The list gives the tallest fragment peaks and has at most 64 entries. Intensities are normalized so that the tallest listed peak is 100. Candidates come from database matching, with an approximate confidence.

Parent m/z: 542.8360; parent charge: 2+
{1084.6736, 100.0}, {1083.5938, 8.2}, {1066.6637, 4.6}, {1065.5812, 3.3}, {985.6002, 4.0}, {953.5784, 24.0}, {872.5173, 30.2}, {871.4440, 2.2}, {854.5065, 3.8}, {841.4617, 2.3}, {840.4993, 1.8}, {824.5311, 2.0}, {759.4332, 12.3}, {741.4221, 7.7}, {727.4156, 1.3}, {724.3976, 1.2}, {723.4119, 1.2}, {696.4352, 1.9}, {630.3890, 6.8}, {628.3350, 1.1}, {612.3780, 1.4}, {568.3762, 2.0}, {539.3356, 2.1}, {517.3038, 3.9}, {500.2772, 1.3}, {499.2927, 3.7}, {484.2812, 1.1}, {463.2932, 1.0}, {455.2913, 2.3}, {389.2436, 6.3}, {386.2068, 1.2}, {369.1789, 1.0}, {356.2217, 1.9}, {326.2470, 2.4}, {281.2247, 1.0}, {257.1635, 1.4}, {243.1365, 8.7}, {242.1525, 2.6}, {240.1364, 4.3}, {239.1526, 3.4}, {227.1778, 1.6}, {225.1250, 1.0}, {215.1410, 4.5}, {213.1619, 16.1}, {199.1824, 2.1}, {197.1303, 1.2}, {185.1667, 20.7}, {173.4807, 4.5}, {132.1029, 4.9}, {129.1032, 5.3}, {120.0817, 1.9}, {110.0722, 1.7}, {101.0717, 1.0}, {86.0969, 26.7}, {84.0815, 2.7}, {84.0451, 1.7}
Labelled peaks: y1 at 132.1029 | y3 at 389.2436 | y4 at 517.3038 | y5 at 630.3890 | y6 at 759.4332 | y7 at 872.5173 | y8 at 985.6002 | b2 at 213.1619 | b3 at 326.2470 | b4 at 455.2913 | b5 at 568.3762 | b6 at 696.4352 | b7 at 824.5311 | b8 at 953.5784 | y2-H2O at 243.1365 | y4-H2O at 499.2927 | y4-NH3 at 500.2772 | y5-H2O at 612.3780 | y6-H2O at 741.4221 | y7-H2O at 854.5065 | a2 at 185.1667 | parent at 1084.6736 | int LL-CO at 199.1824 | int LL at 227.1778 | int IQ at 242.1525 | int QK at 257.1635 | int LLE at 356.2217 | int QKE at 386.2068 | int LEIQ at 484.2812 | immonium E-H2O at 84.0451 | immonium K-NH3 at 84.0815 | immonium L/I at 86.0969 | immonium Q at 101.0717
Rank 1: VLLEIQKEL 99%
PTMs: none
Formula: C50H89N11O15
Calculated monoisotopic mass: 1083.6540 Da
Mass error: +3.2 ppm
Matched intensity: 84%
Bond coverage: 8 of 8
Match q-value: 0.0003
From protein: Phosphoserine aminotransferase (PSAT1, Q9Y617)
Position in protein: 21-29
Protein's organism: Homo sapiens
Observed mass: 1083.657 Da

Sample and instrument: Organism(s): Homo sapiens. The sample: run type: fraction series; strain: SK-N-MC expressing HLA-A*02:01; material: cells; health: Ewing sarcoma; treatment: untreated; extract: HLA class I peptides (bb7.2 immunoprecipitation); fraction: 7. The spectra come from peptides that were not subjected to protease digestion. Measurements were performed with Orbitrap Fusion as the instrument.